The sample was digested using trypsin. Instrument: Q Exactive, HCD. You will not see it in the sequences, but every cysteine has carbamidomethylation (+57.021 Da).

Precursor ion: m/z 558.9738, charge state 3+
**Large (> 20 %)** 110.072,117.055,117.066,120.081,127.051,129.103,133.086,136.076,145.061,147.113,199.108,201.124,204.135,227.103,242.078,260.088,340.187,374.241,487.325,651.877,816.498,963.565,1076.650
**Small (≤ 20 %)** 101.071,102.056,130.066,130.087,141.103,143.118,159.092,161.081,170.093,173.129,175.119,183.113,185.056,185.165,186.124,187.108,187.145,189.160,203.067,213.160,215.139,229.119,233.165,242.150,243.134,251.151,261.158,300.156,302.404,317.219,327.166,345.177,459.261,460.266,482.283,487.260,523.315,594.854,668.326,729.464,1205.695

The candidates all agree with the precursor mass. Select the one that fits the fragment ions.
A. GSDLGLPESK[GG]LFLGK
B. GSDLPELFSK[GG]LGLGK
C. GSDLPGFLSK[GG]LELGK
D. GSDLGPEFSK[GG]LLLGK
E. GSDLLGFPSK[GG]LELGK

GSDLPELFSK[GG]LGLGK, choice B. For the b and y ions, the match counts are 6 for A, 14 for B, 7 for C, 6 for D and 6 for E.

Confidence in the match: 0.99
Peak assignments: 147.11 y1 +K | 204.14 y2 +G | 317.22 y3 +L | 374.24 y4 +G | 487.33 y5 +L | 729.46 y6 +K[GG] | 816.50 y7 +S | 963.57 y8 +F | 482.28 y8++ | 1076.65 y9 +L | 1205.70 y10 +E | 651.88 y11++ +P | 145.06 b2 +GS | 260.09 b3 +D | 129.10 y1-H2O | 130.09 y1-NH3 | 186.12 y2-H2O | 187.11 y2-NH3 | 127.05 b2-H2O | 242.08 b3-H2O | 117.07 a2 | 185.06 int SD-H2O | 199.11 int PE-CO | 201.12 int DL-CO | 203.07 int SD | 215.14 int EL-CO | 227.10 int PE | 229.12 int DL | 233.17 int LF-CO | 243.13 int EL | 261.16 int LF | 340.19 int LPE | 487.26 int PELF | 102.06 imm(E) | 120.08 imm(F)